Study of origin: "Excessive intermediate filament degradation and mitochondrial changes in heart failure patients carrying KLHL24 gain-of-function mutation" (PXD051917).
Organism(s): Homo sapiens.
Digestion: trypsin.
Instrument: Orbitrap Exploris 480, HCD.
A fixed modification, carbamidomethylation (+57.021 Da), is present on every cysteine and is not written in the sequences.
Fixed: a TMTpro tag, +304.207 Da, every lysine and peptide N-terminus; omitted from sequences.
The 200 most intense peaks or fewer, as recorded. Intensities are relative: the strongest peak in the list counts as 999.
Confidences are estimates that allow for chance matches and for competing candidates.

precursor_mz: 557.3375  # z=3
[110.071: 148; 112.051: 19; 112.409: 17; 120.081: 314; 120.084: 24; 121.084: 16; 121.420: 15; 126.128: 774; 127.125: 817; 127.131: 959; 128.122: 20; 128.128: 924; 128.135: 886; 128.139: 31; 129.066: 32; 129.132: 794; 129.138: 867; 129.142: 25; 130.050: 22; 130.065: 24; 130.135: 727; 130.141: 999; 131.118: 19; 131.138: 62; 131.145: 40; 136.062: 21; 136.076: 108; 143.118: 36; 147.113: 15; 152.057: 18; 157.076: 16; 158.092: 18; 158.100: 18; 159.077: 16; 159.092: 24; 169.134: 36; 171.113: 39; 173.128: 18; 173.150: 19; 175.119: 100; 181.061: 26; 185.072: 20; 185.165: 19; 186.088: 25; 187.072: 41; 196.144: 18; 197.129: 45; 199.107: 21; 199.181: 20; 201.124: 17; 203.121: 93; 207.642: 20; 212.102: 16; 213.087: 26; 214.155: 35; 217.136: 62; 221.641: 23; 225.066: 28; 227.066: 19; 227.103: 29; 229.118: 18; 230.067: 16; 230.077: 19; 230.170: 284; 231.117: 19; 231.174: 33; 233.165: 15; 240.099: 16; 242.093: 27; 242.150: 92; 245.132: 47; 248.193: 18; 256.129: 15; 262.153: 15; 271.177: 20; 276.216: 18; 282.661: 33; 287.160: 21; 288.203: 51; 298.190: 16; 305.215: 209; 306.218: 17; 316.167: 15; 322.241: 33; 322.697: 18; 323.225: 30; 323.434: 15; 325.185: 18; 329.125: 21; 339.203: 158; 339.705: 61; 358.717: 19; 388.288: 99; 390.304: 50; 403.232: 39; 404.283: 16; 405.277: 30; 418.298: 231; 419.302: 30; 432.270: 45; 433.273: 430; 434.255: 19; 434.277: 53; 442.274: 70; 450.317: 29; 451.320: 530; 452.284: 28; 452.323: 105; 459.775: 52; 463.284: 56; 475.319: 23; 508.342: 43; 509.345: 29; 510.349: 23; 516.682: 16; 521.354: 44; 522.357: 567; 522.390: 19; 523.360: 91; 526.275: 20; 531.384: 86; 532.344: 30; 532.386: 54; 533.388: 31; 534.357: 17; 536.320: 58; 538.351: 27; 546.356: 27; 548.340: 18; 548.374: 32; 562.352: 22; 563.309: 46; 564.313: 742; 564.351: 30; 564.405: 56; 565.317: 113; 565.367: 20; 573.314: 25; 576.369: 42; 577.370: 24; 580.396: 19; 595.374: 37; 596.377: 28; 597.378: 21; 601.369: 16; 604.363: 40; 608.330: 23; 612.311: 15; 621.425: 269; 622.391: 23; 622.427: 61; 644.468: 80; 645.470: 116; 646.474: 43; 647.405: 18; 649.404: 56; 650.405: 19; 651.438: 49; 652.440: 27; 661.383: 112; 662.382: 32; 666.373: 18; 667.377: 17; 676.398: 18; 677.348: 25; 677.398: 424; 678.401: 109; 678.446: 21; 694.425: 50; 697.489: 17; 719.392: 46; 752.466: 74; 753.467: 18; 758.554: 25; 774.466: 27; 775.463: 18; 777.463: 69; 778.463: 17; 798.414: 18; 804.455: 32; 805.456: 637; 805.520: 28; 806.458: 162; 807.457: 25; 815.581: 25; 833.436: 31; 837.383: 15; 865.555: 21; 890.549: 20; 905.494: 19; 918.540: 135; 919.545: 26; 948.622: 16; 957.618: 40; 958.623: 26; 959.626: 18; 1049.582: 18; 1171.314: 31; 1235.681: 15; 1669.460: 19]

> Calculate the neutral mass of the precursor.
Neutral mass = 3 × (m/z − 1.00728) = 1668.991 Da.

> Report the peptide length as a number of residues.
The peptide has 9 residues.

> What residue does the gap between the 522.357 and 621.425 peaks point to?
The residue matching the gap of 99.068 is valine (V), residue mass 99.068.

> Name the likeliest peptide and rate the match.
QMLQLMVAK
Probability: 0.99

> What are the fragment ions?
130.141 [reporter ion], 127.131 [reporter ion], 128.128 [reporter ion], 128.135 [reporter ion], 129.138 [reporter ion], 127.125 [reporter ion], 129.132 [reporter ion], 126.128 [reporter ion], 564.313 [b2+], 130.135 [reporter ion], 805.456 [b4+], 522.357 [y2+], 451.320 [y1+], 433.273 [b1+], 677.398 [b3+], 621.425 [y3+], 305.215 [cleaved tag], 806.458 [b4+ isotope], 918.540 [b5+], 565.317 [b2+ isotope], 678.401 [b3+ isotope], 452.323 [y1+ isotope], 203.121 [MV-CO internal], 242.150 [LQ internal], 523.360 [y2+ isotope], 752.466 [y4+], 777.463 [a4+], 131.138 [reporter ion], 217.136 [ML-CO internal], 622.427 [y3+ isotope], 536.320 [a2+], 649.404 [a3+], 434.277 [b1+ isotope], 245.132 [ML internal], 131.145 [reporter ion], 171.113 [VA internal], 143.118 [VA-CO internal], 214.155 [LQ-CO internal], 128.139 [reporter ion], 405.277 [a1+], 919.545 [b5+ isotope], 807.457 [b4+ 2nd isotope], 129.142 [reporter ion], 865.555 [y5+], 890.549 [a5+], 128.122 [reporter ion], 231.117 [MV internal], 650.405 [a3+ isotope], 753.467 [y4+ isotope], 1049.582 [b6+], 306.218 [cleaved tag isotope], 778.463 [a4+ isotope]

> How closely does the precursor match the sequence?
m/z calculated: 557.3378. Resulting error: -0.6 ppm.

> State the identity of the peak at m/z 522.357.
The m/z 522.357 peak is y2+, meaning the last 2 residues (AK), charge 1+.

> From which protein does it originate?
Suppressor of IKBKE 1 (SIKE1, Q9BRV8), residues 111 to 119.